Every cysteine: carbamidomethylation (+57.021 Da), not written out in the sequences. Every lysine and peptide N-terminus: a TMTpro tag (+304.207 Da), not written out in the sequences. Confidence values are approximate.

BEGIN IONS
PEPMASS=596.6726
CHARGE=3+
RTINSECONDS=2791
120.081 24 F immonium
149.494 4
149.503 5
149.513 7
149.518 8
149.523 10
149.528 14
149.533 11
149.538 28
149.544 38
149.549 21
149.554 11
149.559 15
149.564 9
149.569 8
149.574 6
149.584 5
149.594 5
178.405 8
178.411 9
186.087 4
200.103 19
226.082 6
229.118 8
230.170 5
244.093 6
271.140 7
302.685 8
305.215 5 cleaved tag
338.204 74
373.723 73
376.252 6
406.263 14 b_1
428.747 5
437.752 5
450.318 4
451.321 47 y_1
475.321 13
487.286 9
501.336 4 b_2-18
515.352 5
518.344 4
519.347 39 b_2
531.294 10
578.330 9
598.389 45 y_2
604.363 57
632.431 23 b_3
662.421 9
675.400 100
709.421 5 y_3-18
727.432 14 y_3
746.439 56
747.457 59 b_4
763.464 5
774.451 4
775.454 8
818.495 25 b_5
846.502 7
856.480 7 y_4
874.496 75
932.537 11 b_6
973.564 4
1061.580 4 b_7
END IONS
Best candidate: TILDANEEFK
Match probability: 0.99
Mods: only the fixed ones; Formula: C68[13C]14H132N14[15N]4O25; Cleavages seen: 9 of 9; Observed mass: 1786.996 Da

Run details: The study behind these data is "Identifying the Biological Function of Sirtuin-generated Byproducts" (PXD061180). The biological source of the sample is Homo sapiens. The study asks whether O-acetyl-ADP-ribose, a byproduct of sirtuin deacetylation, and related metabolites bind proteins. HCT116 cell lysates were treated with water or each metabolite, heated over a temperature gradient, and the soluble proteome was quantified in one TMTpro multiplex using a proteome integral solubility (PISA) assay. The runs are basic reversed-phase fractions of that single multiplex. Sample details: strain: HCT116; material: cell lysate; extract: soluble fraction after 48-58 °C heat gradient; multiplexed treatments: water control, O-acetyl-ADP-ribose, ADP-ribose, nicotinamide, NAD, AMP (1 mM each). Protease: trypsin. Tandem mass spectra were obtained on Orbitrap Fusion Lumos by means of HCD fragmentation.